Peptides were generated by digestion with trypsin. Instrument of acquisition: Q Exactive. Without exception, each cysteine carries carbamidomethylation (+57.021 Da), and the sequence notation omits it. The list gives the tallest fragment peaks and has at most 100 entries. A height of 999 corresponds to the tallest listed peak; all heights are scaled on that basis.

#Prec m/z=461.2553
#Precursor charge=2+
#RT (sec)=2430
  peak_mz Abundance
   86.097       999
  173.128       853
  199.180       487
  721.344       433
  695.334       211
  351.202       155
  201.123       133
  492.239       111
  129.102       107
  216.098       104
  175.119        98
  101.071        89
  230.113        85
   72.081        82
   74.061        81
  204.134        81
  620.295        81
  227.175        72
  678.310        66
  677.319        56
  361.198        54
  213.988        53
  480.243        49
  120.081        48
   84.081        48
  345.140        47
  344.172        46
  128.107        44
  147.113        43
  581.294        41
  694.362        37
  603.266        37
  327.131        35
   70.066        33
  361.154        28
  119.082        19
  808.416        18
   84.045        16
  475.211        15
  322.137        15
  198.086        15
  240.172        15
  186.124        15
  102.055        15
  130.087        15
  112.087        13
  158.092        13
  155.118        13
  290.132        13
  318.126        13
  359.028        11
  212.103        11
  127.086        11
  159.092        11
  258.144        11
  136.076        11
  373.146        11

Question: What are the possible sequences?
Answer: LINTEFGK (confidence 99%)

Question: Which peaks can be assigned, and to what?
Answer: 74.061 -> imm(T), 84.045 -> imm(E-H2O), 84.081 -> imm(K-NH3), 86.097 -> imm(L/I), 102.055 -> imm(E), 120.081 -> imm(F), 129.102 -> y1-H2O, 130.087 -> y1-NH3, 147.113 -> y1, 186.124 -> y2-H2O, 198.086 -> int NT-H2O, 199.180 -> a2, 204.134 -> y2, 216.098 -> int NT, 227.175 -> b2, 327.131 -> int NTE-H2O, 345.140 -> int NTE, 351.202 -> y3, 480.243 -> y4, 581.294 -> y5, 677.319 -> y6-H2O, 678.310 -> y6-NH3, 695.334 -> y6, 808.416 -> y7

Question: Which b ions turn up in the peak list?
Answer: b2.